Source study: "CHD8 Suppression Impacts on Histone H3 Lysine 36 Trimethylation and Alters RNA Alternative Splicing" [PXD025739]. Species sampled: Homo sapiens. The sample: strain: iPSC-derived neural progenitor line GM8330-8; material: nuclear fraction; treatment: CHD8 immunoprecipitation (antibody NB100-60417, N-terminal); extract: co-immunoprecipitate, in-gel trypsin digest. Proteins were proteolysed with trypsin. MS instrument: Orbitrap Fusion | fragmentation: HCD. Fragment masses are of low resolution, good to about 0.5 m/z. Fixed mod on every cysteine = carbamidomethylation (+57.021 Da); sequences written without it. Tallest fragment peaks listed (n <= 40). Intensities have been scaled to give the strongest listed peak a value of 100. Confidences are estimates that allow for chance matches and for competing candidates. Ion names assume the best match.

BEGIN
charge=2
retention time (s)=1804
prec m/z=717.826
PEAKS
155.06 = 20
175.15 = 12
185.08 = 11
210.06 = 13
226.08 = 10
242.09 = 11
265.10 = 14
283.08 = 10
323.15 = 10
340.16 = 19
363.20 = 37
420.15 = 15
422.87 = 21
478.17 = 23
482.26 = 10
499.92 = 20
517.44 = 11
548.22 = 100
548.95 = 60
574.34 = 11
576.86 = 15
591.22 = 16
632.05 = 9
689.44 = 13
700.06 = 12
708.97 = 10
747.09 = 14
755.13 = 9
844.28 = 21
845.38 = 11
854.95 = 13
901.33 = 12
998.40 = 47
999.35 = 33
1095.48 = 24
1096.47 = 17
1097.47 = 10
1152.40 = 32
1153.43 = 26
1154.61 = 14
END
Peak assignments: 175.15 (y1), 363.20 (y3), 478.17 (y4), 844.28 (y8), 422.87 (y8++), 901.33 (y9), 998.40 (y10), 499.92 (y10++), 1095.48 (y11), 548.22 (y11++), 1152.40 (y12), 576.86 (y12++), 689.44 (y14++), 155.06 (b2), 283.08 (b3), 340.16 (b4), 591.22 (b7), 265.10 (b3-H2O), 323.15 (b4-NH3), 420.15 (b5-NH3), 708.97 (precursor-H2O++), 845.38 (y8 13C), 999.35 (y10 13C), 1096.47 (y11 13C), 1153.43 (y12 13C)
Possible identities:
#1 GPQGPPGPPGDDGMR - 0.99
Chemical formula: C59H91N19O21S | Calculated monoisotopic mass: 1433.6358 Da | Explained intensity: 73% | Bond coverage: 10 of 14 | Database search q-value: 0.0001 | Taxon: Homo sapiens | Stretches of unproven order: P8-D11, G13-M14